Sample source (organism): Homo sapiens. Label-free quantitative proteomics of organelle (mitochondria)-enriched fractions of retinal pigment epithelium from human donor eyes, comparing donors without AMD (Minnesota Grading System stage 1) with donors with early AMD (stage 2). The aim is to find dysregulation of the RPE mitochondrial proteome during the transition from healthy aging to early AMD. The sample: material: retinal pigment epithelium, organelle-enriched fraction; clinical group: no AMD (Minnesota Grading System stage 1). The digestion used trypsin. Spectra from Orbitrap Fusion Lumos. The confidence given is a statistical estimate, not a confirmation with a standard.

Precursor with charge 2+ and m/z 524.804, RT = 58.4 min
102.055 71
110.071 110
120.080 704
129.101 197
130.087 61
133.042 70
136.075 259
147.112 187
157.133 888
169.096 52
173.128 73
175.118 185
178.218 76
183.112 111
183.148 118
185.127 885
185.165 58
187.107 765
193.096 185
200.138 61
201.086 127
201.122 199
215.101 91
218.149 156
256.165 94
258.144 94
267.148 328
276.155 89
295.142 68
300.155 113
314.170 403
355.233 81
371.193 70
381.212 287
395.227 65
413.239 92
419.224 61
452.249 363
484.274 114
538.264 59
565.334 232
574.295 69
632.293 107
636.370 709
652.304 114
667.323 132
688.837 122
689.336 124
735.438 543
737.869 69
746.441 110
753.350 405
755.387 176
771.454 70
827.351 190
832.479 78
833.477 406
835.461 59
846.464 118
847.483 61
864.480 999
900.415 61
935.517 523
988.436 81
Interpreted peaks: 147.11 [y1 +K] | 218.15 [y2 +A] | 381.21 [y3 +Y] | 452.25 [y4 +A] | 565.33 [y5 +L] | 636.37 [y6 +A] | 735.44 [y7 +V] | 864.48 [y8 +E] | 935.52 [y9 +A] | 185.13 [b2 +LA] | 314.17 [b3 +E] | 413.24 [b4 +V] | 484.27 [b5 +A] | 129.10 [y1-H2O] | 130.09 [y1-NH3] | 200.14 [y2-H2O] | 201.12 [y2-NH3] | 846.46 [y8-H2O] | 395.23 [b4-H2O] | 157.13 [a2] | 201.09 [AE internal] | 256.17 [ALA internal] | 300.16 [AEV internal] | 355.23 [VALA internal] | 371.19 [AEVA internal] | 102.06 [E immonium] | 136.08 [Y immonium]
Top candidate: LAEVALAYAK
Confidence: 99%
Alternative assignments: nothing close
Elemental formula: C49H81N11O14; Calculated monoisotopic mass: 1047.5964 Da; Bonds covered: 9 of 9; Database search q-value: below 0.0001; Source protein: Delta-aminolevulinic acid dehydratase (ALAD, P13716); Protein positions: 150-159; Observed mass: 1047.593 Da